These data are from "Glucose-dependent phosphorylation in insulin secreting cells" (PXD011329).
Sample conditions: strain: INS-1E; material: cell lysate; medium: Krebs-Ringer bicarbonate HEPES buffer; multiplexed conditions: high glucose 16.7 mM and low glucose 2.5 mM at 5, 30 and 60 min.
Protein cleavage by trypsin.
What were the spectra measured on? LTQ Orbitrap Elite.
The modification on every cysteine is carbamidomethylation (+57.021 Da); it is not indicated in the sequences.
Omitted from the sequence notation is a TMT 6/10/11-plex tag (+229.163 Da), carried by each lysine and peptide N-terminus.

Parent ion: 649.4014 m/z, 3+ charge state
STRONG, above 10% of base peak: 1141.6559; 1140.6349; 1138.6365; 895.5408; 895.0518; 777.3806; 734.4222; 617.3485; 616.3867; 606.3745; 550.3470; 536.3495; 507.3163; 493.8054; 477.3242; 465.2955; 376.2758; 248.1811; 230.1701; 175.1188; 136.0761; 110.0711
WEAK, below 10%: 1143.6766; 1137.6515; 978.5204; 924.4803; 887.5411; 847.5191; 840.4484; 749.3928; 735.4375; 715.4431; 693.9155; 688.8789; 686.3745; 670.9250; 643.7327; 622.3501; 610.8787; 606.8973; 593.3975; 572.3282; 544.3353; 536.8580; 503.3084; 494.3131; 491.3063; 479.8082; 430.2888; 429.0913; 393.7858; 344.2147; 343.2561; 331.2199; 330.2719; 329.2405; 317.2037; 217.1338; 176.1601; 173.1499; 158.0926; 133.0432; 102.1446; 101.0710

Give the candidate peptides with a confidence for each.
{"KQVDGLIQETK": 0.99}

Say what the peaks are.
Imm-Q 101.0710, cleaved tag 230.1701, y1 376.2758, b4++ 465.2955, y2 477.3242, b5++ 493.8054, b6++ 550.3470, y3 606.3745, b7++ 606.8973, parent-NH3+++ 643.7327, b8++ 670.9250, y4 734.4222, b9++ 735.4375, y5 847.5191

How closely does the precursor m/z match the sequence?
Calculation gives m/z 649.4012, hence an error of +0.4 ppm.